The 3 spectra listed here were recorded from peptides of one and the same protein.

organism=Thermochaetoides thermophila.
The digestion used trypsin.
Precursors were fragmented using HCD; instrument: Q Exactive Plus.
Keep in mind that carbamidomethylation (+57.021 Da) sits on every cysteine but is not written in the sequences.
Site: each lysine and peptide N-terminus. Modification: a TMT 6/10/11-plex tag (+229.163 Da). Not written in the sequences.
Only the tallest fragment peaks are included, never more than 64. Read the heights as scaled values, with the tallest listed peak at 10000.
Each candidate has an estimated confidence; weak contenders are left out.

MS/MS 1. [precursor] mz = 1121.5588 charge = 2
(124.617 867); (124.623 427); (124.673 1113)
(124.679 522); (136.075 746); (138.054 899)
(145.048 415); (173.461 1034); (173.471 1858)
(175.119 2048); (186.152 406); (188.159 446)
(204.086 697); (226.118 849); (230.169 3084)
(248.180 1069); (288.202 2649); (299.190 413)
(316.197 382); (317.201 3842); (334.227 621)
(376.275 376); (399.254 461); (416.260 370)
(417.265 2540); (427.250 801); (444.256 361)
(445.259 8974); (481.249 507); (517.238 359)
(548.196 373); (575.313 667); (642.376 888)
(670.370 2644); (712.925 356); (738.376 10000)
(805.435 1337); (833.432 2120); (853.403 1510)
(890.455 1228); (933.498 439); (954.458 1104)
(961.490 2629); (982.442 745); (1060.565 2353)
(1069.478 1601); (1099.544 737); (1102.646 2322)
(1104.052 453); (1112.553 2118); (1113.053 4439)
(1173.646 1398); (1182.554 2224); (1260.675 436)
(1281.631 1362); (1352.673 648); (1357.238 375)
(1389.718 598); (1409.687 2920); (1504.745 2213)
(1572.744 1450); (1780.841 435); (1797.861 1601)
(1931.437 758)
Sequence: SQPQYGAVLSEDYGTEIR (prob. 0.99)
Labelled peaks:
136.075 → immonium Y
175.119 → y1
226.118 → internal QP
230.169 → tag ion
288.202 → y2
317.201 → b1
417.265 → a2
427.250 → b2-H2O
445.259 → b2
517.238 → internal QPQY
575.313 → y5
642.376 → a4
670.370 → b4
738.376 → y6
805.435 → a5
833.432 → b5
853.403 → y7
890.455 → b6
933.498 → a7
954.458 → y17-H2O++
961.490 → b7
982.442 → y8
1060.565 → b8
1069.478 → y9
1112.553 → parent-H2O++
1113.053 → parent-NH3++
1173.646 → b9
1182.554 → y10
1260.675 → b10
1281.631 → y11
1352.673 → y12
1389.718 → b11
1409.687 → y13
1504.745 → b12
1572.744 → y14
1780.841 → y16-NH3
1797.861 → y16

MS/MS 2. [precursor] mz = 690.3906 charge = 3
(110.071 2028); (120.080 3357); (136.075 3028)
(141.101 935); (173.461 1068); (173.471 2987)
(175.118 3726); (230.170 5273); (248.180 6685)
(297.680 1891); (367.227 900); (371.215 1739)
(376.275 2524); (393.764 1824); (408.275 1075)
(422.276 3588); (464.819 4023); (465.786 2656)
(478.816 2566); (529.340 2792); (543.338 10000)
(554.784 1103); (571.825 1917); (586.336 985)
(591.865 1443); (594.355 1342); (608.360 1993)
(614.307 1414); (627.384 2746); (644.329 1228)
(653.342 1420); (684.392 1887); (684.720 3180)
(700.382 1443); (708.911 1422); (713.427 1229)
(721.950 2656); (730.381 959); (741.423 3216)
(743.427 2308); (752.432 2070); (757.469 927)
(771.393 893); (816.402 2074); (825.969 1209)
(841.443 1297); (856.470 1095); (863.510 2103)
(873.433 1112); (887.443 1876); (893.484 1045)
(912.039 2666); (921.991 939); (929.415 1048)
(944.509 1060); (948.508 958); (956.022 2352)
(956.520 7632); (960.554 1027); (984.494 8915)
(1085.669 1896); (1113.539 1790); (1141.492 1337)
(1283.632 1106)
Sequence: KAQGLEPAYSFMIR (prob. 0.99)
Labelled peaks:
120.080 → immonium F
136.075 → immonium Y
175.118 → y1
230.170 → tag ion
393.764 → b3++
422.276 → b4++
478.816 → b5++
543.338 → b6++
591.865 → b7++
627.384 → b8++
653.342 → y5
684.392 → parent-H2O+++
684.720 → parent-NH3+++
708.911 → b9++
743.427 → b10-H2O++
752.432 → b10++
816.402 → y6
825.969 → b11++
887.443 → y7
984.494 → y8
1085.669 → b6
1113.539 → y9
1283.632 → y11

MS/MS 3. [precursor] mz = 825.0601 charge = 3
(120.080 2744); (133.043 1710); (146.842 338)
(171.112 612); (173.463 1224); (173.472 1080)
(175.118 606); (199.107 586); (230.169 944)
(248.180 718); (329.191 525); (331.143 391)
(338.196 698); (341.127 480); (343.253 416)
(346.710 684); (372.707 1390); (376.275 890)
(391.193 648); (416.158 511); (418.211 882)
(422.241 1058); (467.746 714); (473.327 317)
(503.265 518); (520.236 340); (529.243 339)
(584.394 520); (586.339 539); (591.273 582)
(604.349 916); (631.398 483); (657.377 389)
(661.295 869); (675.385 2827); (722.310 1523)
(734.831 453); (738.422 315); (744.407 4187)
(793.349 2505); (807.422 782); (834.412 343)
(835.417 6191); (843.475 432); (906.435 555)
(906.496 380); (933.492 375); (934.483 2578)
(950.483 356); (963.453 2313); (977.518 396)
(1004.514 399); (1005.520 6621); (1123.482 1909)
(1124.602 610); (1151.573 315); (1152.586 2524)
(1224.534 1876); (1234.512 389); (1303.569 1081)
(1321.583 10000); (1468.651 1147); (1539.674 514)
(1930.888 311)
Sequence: LSSSACVAFPTCGLAMAESER (prob. 0.99)
Labelled peaks:
120.080 → immonium F
133.043 → immonium C(cam)
171.112 → internal VA
175.118 → y1
199.107 → internal PT
230.169 → tag ion
331.143 → internal ACV
343.253 → b1
391.193 → y3
416.158 → internal PTCG
520.236 → y4
529.243 → internal PTCGL
586.339 → b4-H2O
591.273 → y5
604.349 → b4
657.377 → b5-H2O
661.295 → y12++
675.385 → b5
722.310 → y6
734.831 → y13++
793.349 → y7
807.422 → a6
835.417 → b6
906.435 → y8
934.483 → b7
963.453 → y9
1005.520 → b8
1123.482 → y10
1152.586 → b9
1224.534 → y11
1303.569 → y12-H2O
1321.583 → y12
1468.651 → y13

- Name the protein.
  Sulfite reductase [NADPH] subunit beta (CTHT_0039450, G0S4A2, Chaetomium thermophilum).